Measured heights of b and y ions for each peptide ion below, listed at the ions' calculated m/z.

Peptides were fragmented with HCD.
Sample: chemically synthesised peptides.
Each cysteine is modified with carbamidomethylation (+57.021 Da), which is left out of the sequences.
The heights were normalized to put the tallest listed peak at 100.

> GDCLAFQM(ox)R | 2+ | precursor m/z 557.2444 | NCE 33
• 173.056,13% "b2"
• 175.119,24% "y1"
• 299.144,2% "y4++"
• 322.154,8% "y2"
• 333.086,8% "b3"
• 446.170,2% "b4"
• 450.213,20% "y3"
• 517.208,2% "b5"
• 597.281,59% "y4"
• 668.318,100% "y5"
• 781.403,29% "y6"

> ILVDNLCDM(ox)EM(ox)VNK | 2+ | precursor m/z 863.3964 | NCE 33
• 147.113,27% "y1"
• 227.175,100% "b2"
• 261.156,27% "y2"
• 326.244,5% "b3"
• 360.224,14% "y3"
• 441.271,8% "b4"
• 507.260,15% "y4"
• 555.314,7% "b5"
• 636.302,9% "y5"
• 668.398,5% "b6"
• 783.338,12% "y6"
• 898.365,11% "y7"

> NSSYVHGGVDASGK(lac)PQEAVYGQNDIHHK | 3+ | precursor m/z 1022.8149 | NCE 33
• 202.082,12% "b2"
• 284.172,35% "y2"
• 421.231,38% "y3"
• 534.315,27% "y4"
• 556.268,10% "y9++"
• 688.305,28% "b6"
• 763.385,13% "y6"
• 802.348,10% "b8"
• 818.397,40% "y14++"
• 891.443,10% "y7"
• 901.416,25% "b9"
• 948.465,64% "y8"
• 1016.443,19% "b10"
• 1087.480,16% "b11"
• 1111.528,100% "y9"
• 1174.512,11% "b12"
• 1210.596,43% "y10"
• 1231.534,32% "b13"
• 1258.599,14% "y23++"
• 1281.633,32% "y11"
• 1410.676,24% "y12"
• 1431.650,100% "b14"
• 1635.787,31% "y14"

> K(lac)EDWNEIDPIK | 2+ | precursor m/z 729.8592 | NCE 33
• 147.113,37% "y1"
• 260.197,12% "y2"
• 330.166,35% "b2"
• 357.250,100% "y3"
• 445.193,48% "b3"
• 472.277,33% "y4"
• 585.361,14% "y5"
• 631.272,4% "b4"
• 714.403,16% "y6"
• 828.446,32% "y7"
• 874.358,9% "b6"
• 1014.525,24% "y8"
• 1102.469,3% "b8"
• 1129.552,75% "y9"
• 1258.595,31% "y10"

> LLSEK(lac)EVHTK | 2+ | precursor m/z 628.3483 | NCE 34
• 147.113,18% "y1"
• 227.175,36% "b2"
• 248.160,15% "y2"
• 314.207,6% "b3"
• 385.219,34% "y3"
• 484.288,13% "y4"
• 515.264,17% "y8++"
• 571.806,6% "y9++"
• 613.330,12% "y5"
• 813.446,28% "y6"
• 942.489,14% "y7"
• 1029.521,100% "y8"
• 1142.605,10% "y9"

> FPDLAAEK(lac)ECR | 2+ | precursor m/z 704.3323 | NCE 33
• 175.119,85% "y1"
• 245.128,69% "b2"
• 360.155,90% "b3"
• 473.239,15% "b4"
• 544.277,11% "b5"
• 664.308,5% "y4"
• 935.425,100% "y7"

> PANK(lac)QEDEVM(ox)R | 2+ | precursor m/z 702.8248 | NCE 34
• 169.097,85% "b2"
• 175.119,51% "y1"
• 283.140,89% "b3"
• 306.161,5% "b5++"
• 322.154,19% "y2"
• 421.223,25% "y3"
• 483.256,60% "b4"
• 542.251,1% "b9++"
• 550.265,45% "y4"
• 561.758,13% "y8++"
• 611.315,19% "b5"
• 618.780,11% "y9++"
• 654.298,5% "y10++"
• 665.292,44% "y5"
• 740.357,10% "b6"
• 794.335,80% "y6"
• 855.384,19% "b7"
• 922.393,100% "y7"
• 984.427,13% "b8"
• 1083.495,9% "b9"
• 1122.510,44% "y8"
• 1230.531,3% "b10"
• 1236.552,56% "y9"
• 1307.590,37% "y10"

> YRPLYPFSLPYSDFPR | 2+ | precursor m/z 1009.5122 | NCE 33
• 175.119,35% "y1"
• 272.172,19% "y2"
• 320.172,37% "b2"
• 419.240,100% "y3"
• 693.372,11% "b5"
• 881.415,10% "y7"
• 994.499,10% "y8"
• 1137.609,9% "b9"
• 1228.600,11% "y10"
• 1325.652,38% "y11"
• 1488.716,12% "y12"
• 1599.784,61% "b13"
• 1601.800,16% "y13"
• 1698.853,32% "y14"

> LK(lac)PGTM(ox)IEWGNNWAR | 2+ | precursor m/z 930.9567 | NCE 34
• 175.119,64% "y1"
• 246.156,14% "y2"
• 314.207,42% "b2"
• 432.235,14% "y3"
• 660.321,10% "y5"
• 717.343,65% "y6"
• 774.357,71% "y13++"
• 903.422,96% "y7"
• 1032.465,100% "y8"
• 1145.549,54% "y9"
• 1292.584,11% "y10"
• 1547.706,46% "y13"

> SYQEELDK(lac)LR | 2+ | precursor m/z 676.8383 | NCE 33
• 175.119,30% "y1"
• 251.103,25% "b2"
• 288.203,16% "y2"
• 358.719,3% "y5++"
• 379.161,10% "b3"
• 488.319,39% "y3"
• 508.204,5% "b4"
• 603.346,57% "y4"
• 637.246,3% "b5"
• 716.430,53% "y5"
• 845.473,65% "y6"
• 974.515,100% "y7"
• 1102.574,48% "y8"
• 1265.637,2% "y9"